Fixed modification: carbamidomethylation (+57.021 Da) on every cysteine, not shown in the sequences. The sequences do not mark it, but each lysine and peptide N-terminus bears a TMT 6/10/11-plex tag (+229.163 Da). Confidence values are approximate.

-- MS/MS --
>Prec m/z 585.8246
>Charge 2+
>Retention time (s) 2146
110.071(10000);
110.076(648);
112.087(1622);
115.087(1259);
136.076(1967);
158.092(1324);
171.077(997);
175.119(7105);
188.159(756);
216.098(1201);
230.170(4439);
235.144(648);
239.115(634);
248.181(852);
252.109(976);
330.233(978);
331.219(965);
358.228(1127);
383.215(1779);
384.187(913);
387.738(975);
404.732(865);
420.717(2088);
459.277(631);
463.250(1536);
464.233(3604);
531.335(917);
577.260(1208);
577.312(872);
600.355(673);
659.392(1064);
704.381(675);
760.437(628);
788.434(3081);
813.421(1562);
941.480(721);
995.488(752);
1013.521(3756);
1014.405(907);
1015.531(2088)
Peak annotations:
  175.119 y1 +R
  383.215 y3 +HA
  813.421 y7
  358.228 b1 +Q
  459.277 b2 +T
  659.392 b4 +LS
  788.434 b5 +E
  463.250 b6++ +H
  158.092 y1-NH3
  330.233 a1
  760.437 a5
  577.312 precursor-NH3++
  110.071 immonium H
  112.087 immonium R-NH3
  230.170 intact tag
Proposed peptide: QTLSEHAR, 99%
Molecular formula: C46[13C]4H84N15[15N]O16 | Mass error: -0.8 ppm | Cleavages seen: 6 of 7 | Protein: Atypical kinase COQ8A, mitochondrial (COQ8A, Q8NI60) | Location: 195-202 | Measured neutral mass: 1169.635 Da

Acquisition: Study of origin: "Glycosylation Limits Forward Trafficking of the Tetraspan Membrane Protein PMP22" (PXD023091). This sample is of Homo sapiens origin. Experimental condition: strain: HEK293; material: cell lysate; treatment: anti-myc co-immunoprecipitation (PMP22 bait); extract: anti-myc immunoprecipitate; method: TMT 6-plex, MudPIT LC-MS/MS. enzyme=trypsin. How were the ions fragmented? By HCD.